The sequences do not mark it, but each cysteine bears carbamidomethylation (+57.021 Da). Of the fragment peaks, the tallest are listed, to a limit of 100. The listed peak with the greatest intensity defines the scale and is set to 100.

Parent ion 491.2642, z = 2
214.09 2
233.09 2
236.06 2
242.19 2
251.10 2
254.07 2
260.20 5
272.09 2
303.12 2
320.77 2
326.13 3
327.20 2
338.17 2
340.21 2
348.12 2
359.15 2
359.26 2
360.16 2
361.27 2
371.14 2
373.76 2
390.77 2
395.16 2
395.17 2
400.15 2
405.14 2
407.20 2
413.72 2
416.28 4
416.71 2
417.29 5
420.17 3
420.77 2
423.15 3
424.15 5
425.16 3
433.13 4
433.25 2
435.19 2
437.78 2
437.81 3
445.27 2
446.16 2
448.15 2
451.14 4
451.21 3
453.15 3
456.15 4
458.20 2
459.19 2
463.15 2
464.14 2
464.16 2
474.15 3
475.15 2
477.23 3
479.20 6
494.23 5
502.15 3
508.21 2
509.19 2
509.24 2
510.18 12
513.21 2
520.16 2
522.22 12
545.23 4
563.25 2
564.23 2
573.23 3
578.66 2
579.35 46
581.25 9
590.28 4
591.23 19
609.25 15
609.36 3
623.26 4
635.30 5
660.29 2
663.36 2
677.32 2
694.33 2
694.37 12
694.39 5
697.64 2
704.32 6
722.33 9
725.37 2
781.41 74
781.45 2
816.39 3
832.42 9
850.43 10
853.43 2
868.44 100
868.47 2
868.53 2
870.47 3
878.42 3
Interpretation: LSSDYGVLK, probability 99%
Modifications: none
Formula: C44H72N10O15
Precursor mass error: -4.1 ppm
Explained intensity: 50%
Cleavages seen: 7 of 8
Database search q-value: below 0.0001
Neutral mass: 980.514 Da
Interpreted peaks: 260.20 (y2), 359.26 (y3), 416.28 (y4), 423.15 (SDYG internal), 435.19 (DYGV internal), 579.35 (y5), 623.26 (b6), 694.37 (y6), 704.32 (b7-H2O), 722.33 (b7), 781.41 (y7), 850.43 (y8-H2O), 868.44 (y8)

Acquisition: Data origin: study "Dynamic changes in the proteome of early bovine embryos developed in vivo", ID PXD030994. Organism: Bos taurus. The sample: strain: Holstein (donor dams); material: pooled embryos; setting: developed in vivo; time: blastocyst. Digestion: trypsin. Note that the instrument was timsTOF Pro.